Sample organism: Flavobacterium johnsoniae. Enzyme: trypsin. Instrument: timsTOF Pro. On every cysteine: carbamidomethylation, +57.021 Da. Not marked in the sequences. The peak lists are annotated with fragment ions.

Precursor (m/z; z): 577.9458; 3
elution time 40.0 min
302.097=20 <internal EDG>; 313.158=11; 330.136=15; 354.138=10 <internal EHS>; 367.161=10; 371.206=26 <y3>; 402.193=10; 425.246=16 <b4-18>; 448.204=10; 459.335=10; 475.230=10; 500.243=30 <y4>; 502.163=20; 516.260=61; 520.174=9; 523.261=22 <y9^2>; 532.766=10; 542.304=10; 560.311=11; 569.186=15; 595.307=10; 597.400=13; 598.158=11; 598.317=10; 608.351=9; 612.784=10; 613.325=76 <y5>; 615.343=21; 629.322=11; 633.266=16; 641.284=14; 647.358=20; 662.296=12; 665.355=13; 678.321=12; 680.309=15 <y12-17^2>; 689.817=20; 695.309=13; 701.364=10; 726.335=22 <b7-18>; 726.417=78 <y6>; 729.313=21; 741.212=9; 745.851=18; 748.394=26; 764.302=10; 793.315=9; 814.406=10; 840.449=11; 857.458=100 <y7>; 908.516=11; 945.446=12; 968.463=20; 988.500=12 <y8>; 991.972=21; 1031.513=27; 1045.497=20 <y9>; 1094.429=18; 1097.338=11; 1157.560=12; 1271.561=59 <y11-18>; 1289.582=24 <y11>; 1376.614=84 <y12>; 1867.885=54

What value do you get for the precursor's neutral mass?
Taking the proton mass 1.00728 off the m/z and then multiplying by 3 gives 1730.816 Da.

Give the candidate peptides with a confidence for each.
1. ELLSEDGMMIIEHSK (very strong, 99%)

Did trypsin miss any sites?
None present.

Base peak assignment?
m/z 857.458: y7, the last 7 residues (MIIEHSK), charge 1+.

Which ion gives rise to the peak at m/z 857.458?
m/z 857.458, ion y7, the last 7 residues (MIIEHSK), charge 1+.